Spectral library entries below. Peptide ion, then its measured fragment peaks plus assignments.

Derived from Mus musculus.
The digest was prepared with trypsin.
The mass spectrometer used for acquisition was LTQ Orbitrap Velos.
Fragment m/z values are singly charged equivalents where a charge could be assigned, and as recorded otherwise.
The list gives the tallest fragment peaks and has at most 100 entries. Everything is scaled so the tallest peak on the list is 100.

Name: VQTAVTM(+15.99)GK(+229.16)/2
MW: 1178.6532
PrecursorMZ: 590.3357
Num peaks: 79
101.072 6 Imm-Q
101.980 2
105.528 2
110.073 7
117.104 40
122.898 2
143.120 7
145.099 9
156.079 13
157.100 3
159.714 2
167.083 3
173.095 18
173.133 2
176.161 2
177.675 2
183.115 4
185.096 4
194.084 6
197.499 2
200.143 6 a_2
201.126 3
208.689 2
211.111 24 b_2-NH3
212.105 10
213.090 4
214.055 3
227.117 4
227.142 3
228.138 64 b_2
230.116 11
230.174 34 tag ion
231.181 3
248.186 2
249.094 3
272.164 10 TAV internal
283.144 8 QTA-H2O internal
285.162 5
290.674 5
301.157 5 QTA internal
309.199 5 y_4-CH4SO++
311.176 27 b_3-H2O
329.187 21 b_3
337.193 7
341.198 8 y_4++
355.201 6
376.281 23 y_1
382.214 19 b_4-H2O
384.894 14
390.692 9
390.753 8
400.225 7 b_4
403.256 4
433.304 58 y_2
436.259 3
442.330 19
444.782 2
455.271 2
461.315 5
489.317 27
516.341 31 y_3-CH4SO
519.722 2
560.337 3
573.332 2
574.351 5
580.342 18 y_3
617.391 100 y_4-CH4SO
666.372 2
676.447 4
681.390 37 y_4
682.405 4
716.462 42 y_5-CH4SO
763.321 2
780.463 12 y_5
787.500 21 y_6-CH4SO
851.499 8 y_6
888.549 36 y_7-CH4SO
903.560 2
952.550 7 y_7
Match confidence: 99%

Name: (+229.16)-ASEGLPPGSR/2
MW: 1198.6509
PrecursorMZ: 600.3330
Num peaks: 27
110.071 2
112.087 1 Imm-R-NH3
158.093 2 y_1-NH3
175.119 7 y_1
230.171 8 tag ion
246.156 1
273.212 2 a_1
301.208 3 b_1
356.193 2
390.609 1
390.712 100
399.199 2 y_4-NH3
453.246 4
496.252 8 y_5-NH3
513.278 6 y_5
517.282 2 b_3
574.304 8 b_4
659.395 6 a_5
683.385 4 y_7
687.390 12 b_5
899.462 3 y_9
970.503 2
1025.516 3
1041.556 2
1042.538 20
1181.673 2
1199.661 18 prec
Match confidence: 99%